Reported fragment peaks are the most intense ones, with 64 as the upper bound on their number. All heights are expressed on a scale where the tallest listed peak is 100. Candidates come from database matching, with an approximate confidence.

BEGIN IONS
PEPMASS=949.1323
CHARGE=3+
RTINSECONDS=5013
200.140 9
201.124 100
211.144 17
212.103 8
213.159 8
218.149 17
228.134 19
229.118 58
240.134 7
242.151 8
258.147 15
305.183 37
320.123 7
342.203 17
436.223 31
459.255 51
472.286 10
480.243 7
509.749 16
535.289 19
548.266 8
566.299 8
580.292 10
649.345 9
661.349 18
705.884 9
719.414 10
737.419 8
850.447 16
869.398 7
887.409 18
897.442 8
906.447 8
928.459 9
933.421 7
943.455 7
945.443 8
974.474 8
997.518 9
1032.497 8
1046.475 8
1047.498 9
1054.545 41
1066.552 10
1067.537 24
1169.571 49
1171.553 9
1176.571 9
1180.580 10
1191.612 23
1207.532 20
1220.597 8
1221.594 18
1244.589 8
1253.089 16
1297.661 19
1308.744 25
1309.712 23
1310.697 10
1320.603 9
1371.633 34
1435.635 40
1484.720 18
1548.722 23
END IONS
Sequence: DILSSIDREM(ox)SGDLKDGFMALVMSAK
ID confidence: secure, 99%
Calculated monoisotopic mass: 2844.3708 Da; Precursor error: +1.5 ppm; Share of listed intensity explained: 56%; Protein's organism: Dreissena polymorpha; Order not fixed by the main ion series: D1-I2, S4-M10, S11-G12, A20-L21, A25-K26
Annotated peaks: [(200.140, "y2-H2O"), (201.124, "a2"), (213.159, "int LV"), (218.149, "y2"), (229.118, "b2"), (305.183, "y3"), (320.123, "int DGF"), (342.203, "b3"), (436.223, "y4"), (535.289, "y5"), (649.345, "y12 2+"), (705.884, "y13 2+"), (719.414, "y7"), (850.447, "y8"), (887.409, "b16-H2O 2+"), (943.455, "precursor-NH3 3+"), (997.518, "y9"), (1054.545, "y10"), (1169.571, "y11"), (1176.571, "b10"), (1297.661, "y12"), (1320.603, "b12"), (1371.633, "b13-CH4SO"), (1435.635, "b13"), (1484.720, "b14-CH4SO"), (1548.722, "b14")]

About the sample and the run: Derived from Dreissena polymorpha. Proteins were digested with trypsin. Source instrument: Q Exactive.